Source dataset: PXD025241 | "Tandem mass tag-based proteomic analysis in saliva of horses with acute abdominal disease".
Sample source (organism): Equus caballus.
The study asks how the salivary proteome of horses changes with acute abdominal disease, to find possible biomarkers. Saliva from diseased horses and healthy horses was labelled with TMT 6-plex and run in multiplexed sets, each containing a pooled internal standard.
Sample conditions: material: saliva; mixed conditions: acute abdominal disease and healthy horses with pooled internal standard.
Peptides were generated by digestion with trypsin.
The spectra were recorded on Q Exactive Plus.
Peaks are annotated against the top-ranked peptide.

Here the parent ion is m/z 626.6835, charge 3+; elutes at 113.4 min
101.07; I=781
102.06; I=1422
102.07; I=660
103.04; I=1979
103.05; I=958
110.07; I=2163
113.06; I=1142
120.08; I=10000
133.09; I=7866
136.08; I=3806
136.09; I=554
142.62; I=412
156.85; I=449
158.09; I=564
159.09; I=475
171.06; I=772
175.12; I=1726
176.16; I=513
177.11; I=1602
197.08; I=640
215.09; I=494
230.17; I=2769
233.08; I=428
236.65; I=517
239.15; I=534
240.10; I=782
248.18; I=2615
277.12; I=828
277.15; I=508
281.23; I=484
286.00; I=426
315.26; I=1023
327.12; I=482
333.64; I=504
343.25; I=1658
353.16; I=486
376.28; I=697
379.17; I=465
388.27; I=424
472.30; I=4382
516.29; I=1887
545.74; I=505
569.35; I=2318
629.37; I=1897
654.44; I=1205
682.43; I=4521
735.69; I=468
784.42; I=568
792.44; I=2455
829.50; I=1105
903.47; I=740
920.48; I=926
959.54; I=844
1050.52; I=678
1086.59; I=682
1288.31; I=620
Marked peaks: 101.07: imm(Q); 102.06: imm(E); 120.08: imm(F); 136.08: imm(Y); 158.09: y1-NH3+; 175.12: y1+; 230.17: tag ion; 277.12: int FE; 277.15: int YI; 315.26: a1+; 343.25: b1+; 472.30: b2+; 516.29: y4+; 569.35: b3+; 629.37: y5+; 654.44: a4+; 682.43: b4+; 792.44: y6+; 829.50: b5+; 903.47: y7-NH3+; 920.48: y7+; 1086.59: b7+
Ranked matches:
#1 (+229.16)-LEPLFEQYINNLR [0.99]
Molecular formula: C84[13C]4H137N20[15N]O24
Cleavages seen: 10 of 12
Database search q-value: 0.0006
Neutral mass: 1877.029 Da
Order taken from the database: N10-L12